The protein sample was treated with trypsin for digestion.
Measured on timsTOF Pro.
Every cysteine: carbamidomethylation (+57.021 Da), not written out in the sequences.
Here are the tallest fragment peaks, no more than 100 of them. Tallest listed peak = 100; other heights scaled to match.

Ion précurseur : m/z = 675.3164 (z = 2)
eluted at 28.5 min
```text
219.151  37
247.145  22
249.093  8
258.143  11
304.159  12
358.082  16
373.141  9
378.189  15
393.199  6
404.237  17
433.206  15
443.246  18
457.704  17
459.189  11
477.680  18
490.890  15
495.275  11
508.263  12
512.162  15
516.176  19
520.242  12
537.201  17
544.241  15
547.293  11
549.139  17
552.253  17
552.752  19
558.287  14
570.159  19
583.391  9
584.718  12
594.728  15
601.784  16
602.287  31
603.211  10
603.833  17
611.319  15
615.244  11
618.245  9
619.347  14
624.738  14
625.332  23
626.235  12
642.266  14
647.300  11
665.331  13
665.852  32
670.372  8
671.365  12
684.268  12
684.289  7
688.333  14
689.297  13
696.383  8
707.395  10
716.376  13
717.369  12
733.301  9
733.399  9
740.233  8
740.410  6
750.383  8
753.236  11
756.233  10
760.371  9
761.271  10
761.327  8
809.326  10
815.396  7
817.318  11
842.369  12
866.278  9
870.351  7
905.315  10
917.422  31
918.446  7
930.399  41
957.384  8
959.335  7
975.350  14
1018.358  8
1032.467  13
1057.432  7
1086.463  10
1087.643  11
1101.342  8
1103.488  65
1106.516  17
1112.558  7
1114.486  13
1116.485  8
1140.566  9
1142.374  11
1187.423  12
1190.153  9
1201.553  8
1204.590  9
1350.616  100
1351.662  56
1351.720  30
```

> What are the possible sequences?
#1 FVADCSHLWSK (0.99)

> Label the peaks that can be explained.
1103.488	y9
930.399	b8
219.151	a2
917.422	y7
247.145	b2
552.752	y9^2 13C
552.253	y9^2
601.784	y10^2
433.206	b4
1032.467	y8
817.318	b7
1086.463	y9-NH3
670.372	y5
1116.485	b9